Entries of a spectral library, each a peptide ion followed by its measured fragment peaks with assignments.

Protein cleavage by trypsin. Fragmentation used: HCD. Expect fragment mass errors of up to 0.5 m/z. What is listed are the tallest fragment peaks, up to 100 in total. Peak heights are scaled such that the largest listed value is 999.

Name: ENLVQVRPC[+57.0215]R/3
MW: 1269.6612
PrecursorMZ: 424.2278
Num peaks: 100
115.02 366
116.07 195
120.08 231
129.08 208
130.14 282
132.94 208
136.02 119
144.03 162
147.14 167
154.09 425
155.08 203
157.07 148
157.92 163
160.03 244
161.04 159
162.06 350
169.11 211
171.12 621
172.18 114
175.13 664 y1
176.15 157
178.00 706
181.05 229
182.06 213
183.03 302
185.12 169
187.07 172
190.11 109
192.06 147
194.05 249
194.97 143
195.97 172
199.05 137
200.14 262
207.30 147
209.06 157
209.99 638
210.99 666
211.99 624
213.00 233
216.60 167
226.12 254 b2-18
227.14 108
228.09 226
229.04 110
249.07 185
253.13 113
256.17 142
272.13 123
273.19 121
288.12 130
289.19 289
294.14 700
298.55 115
300.06 112
301.48 154
302.20 148
322.05 109
324.19 174
328.13 147
335.14 188 y2
335.98 112
338.16 114
341.02 169
344.08 195
354.28 200
363.71 131
367.14 121
370.09 129
388.18 348
390.62 621
391.17 165
393.27 324
399.17 118
399.69 420
408.17 499 y6^2
408.59 382
411.67 131
414.03 155
415.34 120
416.13 110
432.11 999 y3
436.08 117
439.06 106
440.20 117
457.81 899 y7^2
501.21 157
514.20 291
554.23 130
571.26 406 y9^2
571.74 153
576.92 116
588.36 347 y4
641.34 146
659.14 139
670.32 502
758.17 178
798.29 294
799.30 123
818.27 107
Confidence in the match: confident, 99%

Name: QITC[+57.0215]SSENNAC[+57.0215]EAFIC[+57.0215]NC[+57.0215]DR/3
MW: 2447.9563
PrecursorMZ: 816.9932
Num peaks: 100
175.04 446 y1
178.06 151
190.98 86
196.08 66
197.15 98
198.92 87
210.03 144
212.18 74
214.13 202 a2
215.13 70
229.06 134
230.00 83
242.29 100
244.16 92
260.12 72
262.04 185
270.09 113
271.99 67
283.12 65
290.02 170 y2
293.03 81
298.93 77
325.15 101 b3-18
326.15 116 b3-17
335.14 82
343.03 112
343.45 88
361.05 166
432.58 123
433.13 91 y3-17
442.04 82
446.09 67
464.25 68
477.63 71
482.12 98
499.08 94
500.16 116
509.09 90
514.94 83
516.19 67
517.63 105
532.20 153
533.00 75
535.64 145
536.09 79
544.18 92 b10-18^2
544.60 79
545.16 80
547.16 158 y4-17
553.24 146 b10^2
554.40 94
561.11 79
564.21 260 y4
565.33 121 y4 isotope
573.25 76 b5-17
574.27 74
587.62 99
603.13 95
607.15 80
608.33 66
642.42 113
644.32 84
659.80 77
675.19 82
707.23 98 y5-17
718.23 85
724.28 999 y5
724.76 81
725.22 313
726.32 112
753.22 88
772.23 75
788.31 121 b7-18
806.18 91
819.28 75 y6-18
820.27 72
837.35 684 y6
838.31 217 y6 isotope
839.29 114
841.34 72
889.27 77
903.39 91
906.25 77
920.43 79 b8
940.92 81
967.32 76 y7-17
984.39 728 y7
985.34 240 y7 isotope
985.85 68
986.40 119
1055.42 561 y8
1055.95 72
1056.42 186
1057.49 141
1088.38 92
1089.42 102
1184.44 353 y9
1344.48 239 y10
1345.44 190 y10 isotope
1346.35 89
Confidence in the match: confident, 99%